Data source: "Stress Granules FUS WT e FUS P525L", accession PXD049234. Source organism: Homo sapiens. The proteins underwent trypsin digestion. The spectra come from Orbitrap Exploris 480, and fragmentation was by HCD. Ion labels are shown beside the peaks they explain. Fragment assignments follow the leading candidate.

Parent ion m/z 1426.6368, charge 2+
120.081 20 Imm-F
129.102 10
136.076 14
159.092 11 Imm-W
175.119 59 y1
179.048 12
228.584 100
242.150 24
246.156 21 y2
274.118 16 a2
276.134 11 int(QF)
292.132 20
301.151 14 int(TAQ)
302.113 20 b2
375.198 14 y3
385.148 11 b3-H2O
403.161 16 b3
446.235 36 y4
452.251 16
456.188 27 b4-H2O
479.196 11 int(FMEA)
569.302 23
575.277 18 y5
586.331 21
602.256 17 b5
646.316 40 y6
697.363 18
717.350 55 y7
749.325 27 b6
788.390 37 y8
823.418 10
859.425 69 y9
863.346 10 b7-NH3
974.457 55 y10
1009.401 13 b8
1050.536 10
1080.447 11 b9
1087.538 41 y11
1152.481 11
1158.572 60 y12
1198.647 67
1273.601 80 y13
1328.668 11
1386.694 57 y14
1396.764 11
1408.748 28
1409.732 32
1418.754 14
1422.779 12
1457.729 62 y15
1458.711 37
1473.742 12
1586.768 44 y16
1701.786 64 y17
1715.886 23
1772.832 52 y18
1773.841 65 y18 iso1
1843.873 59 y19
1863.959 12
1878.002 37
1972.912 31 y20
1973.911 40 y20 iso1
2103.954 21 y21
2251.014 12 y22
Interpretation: DWTAQFMEAADEALDALDAAAAEAEAR
Est. probability: 0.99
Mods: none; Elemental formula: C121H182N32O46S; Theoretical neutral mass: 2851.2607 Da; Error: -0.6 ppm; Bonds covered: 24 of 26; Protein match: Melanoma-associated antigen D1 (MAGED1, Q9Y5V3); Residues: 661-687; Protein's organism: Homo sapiens; Order not shown by the fragments: D1-W2, A4-Q5